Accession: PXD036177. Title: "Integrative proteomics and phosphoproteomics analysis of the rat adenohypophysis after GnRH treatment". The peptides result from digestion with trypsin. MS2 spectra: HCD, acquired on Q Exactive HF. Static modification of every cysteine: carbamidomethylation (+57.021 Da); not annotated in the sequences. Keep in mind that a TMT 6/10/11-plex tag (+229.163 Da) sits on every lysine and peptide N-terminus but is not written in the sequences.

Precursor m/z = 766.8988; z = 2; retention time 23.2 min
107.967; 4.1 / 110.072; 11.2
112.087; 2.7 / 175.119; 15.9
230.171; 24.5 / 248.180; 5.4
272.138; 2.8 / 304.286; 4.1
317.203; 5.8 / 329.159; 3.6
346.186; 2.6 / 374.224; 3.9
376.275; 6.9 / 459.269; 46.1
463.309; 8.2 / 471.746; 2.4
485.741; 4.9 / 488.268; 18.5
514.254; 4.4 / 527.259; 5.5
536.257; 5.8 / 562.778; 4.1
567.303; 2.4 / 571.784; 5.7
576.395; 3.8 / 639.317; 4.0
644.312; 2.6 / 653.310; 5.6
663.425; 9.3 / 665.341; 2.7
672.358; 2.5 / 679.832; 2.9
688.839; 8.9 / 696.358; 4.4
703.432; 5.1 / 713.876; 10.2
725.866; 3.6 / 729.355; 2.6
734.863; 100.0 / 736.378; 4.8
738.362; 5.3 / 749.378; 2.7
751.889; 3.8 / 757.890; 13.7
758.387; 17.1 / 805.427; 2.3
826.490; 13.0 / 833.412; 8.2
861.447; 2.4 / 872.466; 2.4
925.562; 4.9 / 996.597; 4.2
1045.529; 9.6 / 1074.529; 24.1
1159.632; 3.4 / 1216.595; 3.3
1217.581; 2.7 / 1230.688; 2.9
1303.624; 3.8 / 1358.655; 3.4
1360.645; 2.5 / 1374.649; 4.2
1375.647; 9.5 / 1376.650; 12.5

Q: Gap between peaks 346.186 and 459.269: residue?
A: A gap of 113.083 fits leucine or isoleucine (L/I), residue mass 113.084.

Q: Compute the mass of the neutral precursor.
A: M = (m/z − 1.00728) × 2 = 1531.783 Da.

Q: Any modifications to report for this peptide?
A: Negative.

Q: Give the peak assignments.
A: {"175.119": "y1 +R", "346.186": "y3 +GN", "459.269": "y4 +I", "861.447": "y8", "1045.529": "y10 +PS", "1216.595": "y12 +GN", "317.203": "b1 +S", "374.224": "b2 +G", "488.268": "b3 +N", "672.358": "b5 +PS", "872.466": "b7 +SL", "1074.529": "b9 +SD", "272.138": "y2-NH3", "329.159": "y3-NH3", "757.890": "prec-H2O^2+", "758.387": "prec-NH3^2+", "112.087": "Imm-R-NH3", "230.171": "whole tag"}

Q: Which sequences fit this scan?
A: SGNPSSLSDIGNR - very high
Likely co-fragmented peptide: HAEEHHTAYAVYSLSK, charge 3, m/z 767.74; its peaks: y1 376.275, y2 463.309, y3 576.395, y4 663.425, b4 696.358, y5 826.490, b5 833.412, y6 925.562, y7 996.597, b10 1376.650